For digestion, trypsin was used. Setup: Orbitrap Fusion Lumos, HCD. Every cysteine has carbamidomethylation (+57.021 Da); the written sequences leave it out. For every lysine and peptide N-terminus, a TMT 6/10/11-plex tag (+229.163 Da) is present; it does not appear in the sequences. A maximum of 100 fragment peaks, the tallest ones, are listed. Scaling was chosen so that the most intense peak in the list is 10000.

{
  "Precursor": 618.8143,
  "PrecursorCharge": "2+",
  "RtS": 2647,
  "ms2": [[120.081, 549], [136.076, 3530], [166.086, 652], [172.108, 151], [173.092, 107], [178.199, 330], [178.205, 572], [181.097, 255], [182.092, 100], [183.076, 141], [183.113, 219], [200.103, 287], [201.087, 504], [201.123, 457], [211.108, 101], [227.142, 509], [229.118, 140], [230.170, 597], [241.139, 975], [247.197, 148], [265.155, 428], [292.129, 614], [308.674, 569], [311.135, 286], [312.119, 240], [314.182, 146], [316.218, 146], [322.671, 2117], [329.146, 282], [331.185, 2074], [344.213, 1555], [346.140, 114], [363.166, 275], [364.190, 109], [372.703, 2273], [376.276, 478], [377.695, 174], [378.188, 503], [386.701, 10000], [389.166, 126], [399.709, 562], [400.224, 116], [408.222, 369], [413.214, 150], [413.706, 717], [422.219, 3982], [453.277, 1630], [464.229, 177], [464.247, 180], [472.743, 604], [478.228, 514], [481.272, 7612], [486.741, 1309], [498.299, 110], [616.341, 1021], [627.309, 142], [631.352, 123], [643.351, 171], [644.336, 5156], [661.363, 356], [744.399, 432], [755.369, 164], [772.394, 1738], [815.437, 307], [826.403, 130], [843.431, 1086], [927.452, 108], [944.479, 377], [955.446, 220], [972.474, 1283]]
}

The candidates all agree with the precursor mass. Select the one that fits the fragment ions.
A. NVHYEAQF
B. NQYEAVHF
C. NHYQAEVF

Answer: C

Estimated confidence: 0.99
Assignments: 120.081 (immonium F); 136.076 (immonium Y); 166.086 (y1); 172.108 (QA-CO internal); 173.092 (AE-CO internal); 183.076 (AE-H2O internal); 200.103 (QA internal); 201.087 (AE internal); 201.123 (EV-CO internal); 211.108 (EV-H2O internal); 229.118 (EV internal); 230.170 (whole tag); 265.155 (y2); 292.129 (YQ internal); 311.135 (QAE-H2O internal); 316.218 (a1); 329.146 (QAE internal); 344.213 (b1); 363.166 (YQA internal); 377.695 (b4-H2O 2+); 378.188 (b4-NH3 2+); 386.701 (b4 2+); 413.214 (b5-H2O 2+); 413.706 (b5-NH3 2+); 422.219 (b5 2+); 453.277 (a2); 464.247 (b2-NH3); 478.228 (b6-NH3 2+); 481.272 (b2); 486.741 (b6 2+); 616.341 (a3); 627.309 (b3-NH3); 644.336 (b3); 744.399 (a4); 755.369 (b4-NH3); 772.394 (b4); 815.437 (a5); 826.403 (b5-NH3); 843.431 (b5); 944.479 (a6); 955.446 (b6-NH3); 972.474 (b6)